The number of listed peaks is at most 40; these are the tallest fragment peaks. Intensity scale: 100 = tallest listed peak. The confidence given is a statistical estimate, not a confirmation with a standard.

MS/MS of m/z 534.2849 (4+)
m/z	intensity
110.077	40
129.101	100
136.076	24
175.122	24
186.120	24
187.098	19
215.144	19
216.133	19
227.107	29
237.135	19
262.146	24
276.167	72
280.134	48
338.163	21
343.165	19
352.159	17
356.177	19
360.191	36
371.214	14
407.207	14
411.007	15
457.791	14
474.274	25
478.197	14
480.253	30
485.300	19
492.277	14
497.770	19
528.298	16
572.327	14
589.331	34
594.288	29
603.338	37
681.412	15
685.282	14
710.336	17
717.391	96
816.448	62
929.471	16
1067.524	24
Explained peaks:
mz,ion
262.146,y2
603.338,y5
717.391,y6
816.448,y7
280.134,b3
480.253,b5
594.288,b6
492.277,y9-H2O^2+
528.298,y10-NH3^2+
Interpretation: AAHVTNPEEIAGKVNEVLSR
Reliability: 0.90
Error: -3.4 ppm; Matched intensity: 32%; Bonds covered: 7 of 19; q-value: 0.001; From protein: Uncharacterized protein (Cgl1411, Q8NQM3); Location: 11-30; Taxon: Corynebacterium glutamicum

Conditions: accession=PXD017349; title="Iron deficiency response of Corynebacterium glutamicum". The sample analysed here came from Corynebacterium glutamicum ATCC 13032. The sample: strain: ATCC 13032; genotype: wild type; material: cells; medium: glucose minimal medium; time: late exponential phase; treatment: regular iron; dose: 36 µM iron. The proteins had been digested by trypsin. The mass spectrometer was TripleTOF 6600.